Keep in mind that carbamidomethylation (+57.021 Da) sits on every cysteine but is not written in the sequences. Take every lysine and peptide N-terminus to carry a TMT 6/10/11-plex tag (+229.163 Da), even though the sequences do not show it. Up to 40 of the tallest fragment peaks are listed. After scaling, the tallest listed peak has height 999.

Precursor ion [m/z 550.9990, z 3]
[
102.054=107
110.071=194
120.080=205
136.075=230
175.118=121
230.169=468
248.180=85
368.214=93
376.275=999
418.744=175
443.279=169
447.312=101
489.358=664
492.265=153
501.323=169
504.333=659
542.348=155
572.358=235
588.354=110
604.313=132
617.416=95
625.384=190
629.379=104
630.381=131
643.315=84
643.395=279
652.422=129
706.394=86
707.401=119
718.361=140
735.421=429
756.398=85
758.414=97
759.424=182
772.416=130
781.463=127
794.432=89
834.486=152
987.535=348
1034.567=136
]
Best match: TGAIYVAEIGAK (prob. 0.98)
Calculated monoisotopic mass: 1649.9758 Da | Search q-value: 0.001 | Source protein: NHL repeat containing 3 (NHLRC3, A0ABI7Y3Y6) | Residues the ladder does not order: T1-I4, A7-E8
Fragment ions: immonium E 102.054; immonium Y 136.075; intact tag 230.169; y1 376.275; y2 447.312; y3 504.333; b4 572.358; y4 617.416; b5 735.421; b6 834.486; b8 1034.567
Likely co-fragmented peptide: AAAVTVQEYLK/3 at m/z 551.00, with b3 443.279; y2 489.358; b4 542.348; b5 643.395; y3 652.422; y4 781.463

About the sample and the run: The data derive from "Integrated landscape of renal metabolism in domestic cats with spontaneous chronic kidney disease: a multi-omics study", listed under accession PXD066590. The sample was obtained from Felis catus. Conditions of this sample: material: kidney cortex. The protease used was trypsin. These spectra were measured on Orbitrap Fusion Lumos.